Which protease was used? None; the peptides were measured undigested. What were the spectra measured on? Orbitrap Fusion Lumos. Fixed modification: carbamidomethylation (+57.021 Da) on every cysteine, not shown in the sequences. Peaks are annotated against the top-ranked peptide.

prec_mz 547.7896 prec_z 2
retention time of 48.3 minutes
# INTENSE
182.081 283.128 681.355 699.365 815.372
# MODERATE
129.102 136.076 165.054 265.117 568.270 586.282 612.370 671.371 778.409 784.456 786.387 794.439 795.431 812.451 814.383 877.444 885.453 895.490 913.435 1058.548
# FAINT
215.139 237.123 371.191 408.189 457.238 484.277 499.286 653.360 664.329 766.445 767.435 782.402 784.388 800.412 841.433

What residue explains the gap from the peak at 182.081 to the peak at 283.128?
The spacing comes out at 101.047. That corresponds to threonine (T), residue mass 101.048.

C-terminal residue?
The residue is tyrosine (Y).

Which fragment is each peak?
182.081 y1; 283.128 y2; 457.238 b4; 586.282 b5; 699.365 b6; 812.451 b7; 265.117 y2-H2O; 568.270 b5-H2O; 681.355 b6-H2O; 794.439 b7-H2O; 895.490 b8-H2O; 671.371 a6; 784.456 a7; 215.139 IT internal; 371.191 QEL internal; 484.277 QELI internal; 499.286 KQEL internal; 136.076 imm Y

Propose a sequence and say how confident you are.
EAKQELITY, 99%

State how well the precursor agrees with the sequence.
Taking 547.7900 as the calculated m/z, the error equals -0.8 ppm.

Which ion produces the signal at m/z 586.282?
The annotation at m/z 586.282 is b5, which stands for the first 5 residues (EAKQE), charge 1+.

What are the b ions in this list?
b4, b5, b6 and b7.

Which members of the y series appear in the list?
y1 and y2.